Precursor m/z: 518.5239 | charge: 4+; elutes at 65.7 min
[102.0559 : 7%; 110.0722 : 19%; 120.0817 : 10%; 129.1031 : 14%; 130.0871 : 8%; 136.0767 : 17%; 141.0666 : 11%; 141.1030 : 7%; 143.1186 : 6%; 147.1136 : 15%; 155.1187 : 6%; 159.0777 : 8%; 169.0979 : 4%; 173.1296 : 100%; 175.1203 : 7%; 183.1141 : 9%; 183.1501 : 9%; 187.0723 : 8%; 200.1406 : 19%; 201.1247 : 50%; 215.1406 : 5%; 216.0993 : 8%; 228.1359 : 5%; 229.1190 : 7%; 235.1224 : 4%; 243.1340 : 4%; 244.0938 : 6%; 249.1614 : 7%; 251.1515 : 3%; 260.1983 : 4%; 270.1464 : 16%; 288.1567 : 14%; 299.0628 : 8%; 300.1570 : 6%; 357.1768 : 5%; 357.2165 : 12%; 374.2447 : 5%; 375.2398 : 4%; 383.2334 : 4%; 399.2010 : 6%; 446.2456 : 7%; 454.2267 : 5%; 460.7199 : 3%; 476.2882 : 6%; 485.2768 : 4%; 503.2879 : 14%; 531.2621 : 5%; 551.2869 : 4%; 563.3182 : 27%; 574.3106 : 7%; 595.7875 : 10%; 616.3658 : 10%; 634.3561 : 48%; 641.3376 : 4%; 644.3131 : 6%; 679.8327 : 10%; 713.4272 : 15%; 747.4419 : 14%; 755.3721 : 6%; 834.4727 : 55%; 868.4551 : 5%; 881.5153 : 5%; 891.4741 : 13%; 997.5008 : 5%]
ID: ADLYLHNPHEPAPIENIK [very high]
Calculated mass: 2070.0534 Da | Mass error: +6.3 ppm | Explained intensity: 29% | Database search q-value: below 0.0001 | From protein: Uncharacterized protein (CAALFM_C112250CA, Q5A3N2) | Protein positions: 541-558 | Protein's organism: Candida albicans | Neutral mass: 2070.066 Da | Stretches of unproven order: A1-D2, Y4-P8
Interpreted peaks: 110.0722 (immonium H), 136.0767 (immonium Y), 147.1136 (y1), 713.4272 (y6), 129.1031 (y1-H2O), 503.2879 (y4), 357.2165 (y6++), 679.8327 (b12++), 595.7875 (b10++), 616.3658 (y5), 187.0723 (b2), 159.0777 (a2), 130.0871 (y1-NH3), 102.0559 (immonium E), 574.3106 (y10++), 644.3131 (b11++), 300.1570 (b3), 374.2447 (y3), 454.2267 (b8-NH3++), 357.1768 (internal IEN), 881.5153 (y8), 531.2621 (b9++), 260.1983 (y2), 485.2768 (y4-H2O)
Probably mixed in: SLSLASTISR, charge 2, m/z 517.80; its peaks: 175.1203 (y1), 201.1247 (b2), 288.1567 (b3), 375.2398 (y3), 476.2882 (y4), 563.3182 (y5), 634.3561 (y6), 747.4419 (y7), 834.4727 (y8)

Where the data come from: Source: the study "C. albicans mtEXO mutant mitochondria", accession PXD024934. Organism of origin: Candida albicans. The digestion used trypsin. How were the spectra acquired? On LTQ Orbitrap Elite, using HCD.